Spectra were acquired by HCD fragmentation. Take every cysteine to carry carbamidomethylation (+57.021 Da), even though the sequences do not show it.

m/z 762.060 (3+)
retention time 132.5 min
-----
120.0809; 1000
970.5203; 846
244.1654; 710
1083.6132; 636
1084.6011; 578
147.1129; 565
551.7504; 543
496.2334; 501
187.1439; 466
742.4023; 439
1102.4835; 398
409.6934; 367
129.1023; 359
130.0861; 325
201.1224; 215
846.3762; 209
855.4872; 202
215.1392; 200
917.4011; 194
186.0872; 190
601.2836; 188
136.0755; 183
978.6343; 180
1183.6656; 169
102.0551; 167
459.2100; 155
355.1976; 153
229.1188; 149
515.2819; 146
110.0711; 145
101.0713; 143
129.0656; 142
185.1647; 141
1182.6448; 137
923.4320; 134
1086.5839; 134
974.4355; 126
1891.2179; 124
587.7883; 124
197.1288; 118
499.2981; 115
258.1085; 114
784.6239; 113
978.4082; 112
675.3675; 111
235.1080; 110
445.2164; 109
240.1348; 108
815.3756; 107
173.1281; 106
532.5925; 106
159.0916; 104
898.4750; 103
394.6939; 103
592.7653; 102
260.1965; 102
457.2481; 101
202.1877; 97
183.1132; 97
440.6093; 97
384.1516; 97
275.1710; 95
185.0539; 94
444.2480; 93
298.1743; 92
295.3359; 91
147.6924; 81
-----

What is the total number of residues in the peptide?
22 residues.

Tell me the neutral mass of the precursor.
2283.158 Da [(m/z − 1.00728) × 3].

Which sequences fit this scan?
AGEDGRM(ox)IAGQVLDINLAAEPK
Estimated probability: 99%

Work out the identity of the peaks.
a2 at 101.0713, E immonium at 102.0551, b2 at 129.0656, y1-H2O at 129.1023, y1-NH3 at 130.0861, y1 at 147.1129, internal-GQ at 186.0872, internal-LD-CO at 201.1224, internal-LD at 229.1188, y2 at 244.1654, b3 at 258.1085, y3-H2O at 355.1976, y4 at 444.2480, b9²⁺ at 459.2100, y5 at 515.2819, b11²⁺ at 551.7504, b12-NH3²⁺ at 592.7653, b12²⁺ at 601.2836, y13-H2O²⁺ at 675.3675, y7 at 742.4023, b8 at 846.3762, y8 at 855.4872, y9 at 970.5203, b10 at 974.4355, y10 at 1083.6132, b11 at 1102.4835

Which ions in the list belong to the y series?
y1, y2, y4, y5, y7, y8, y9 and y10.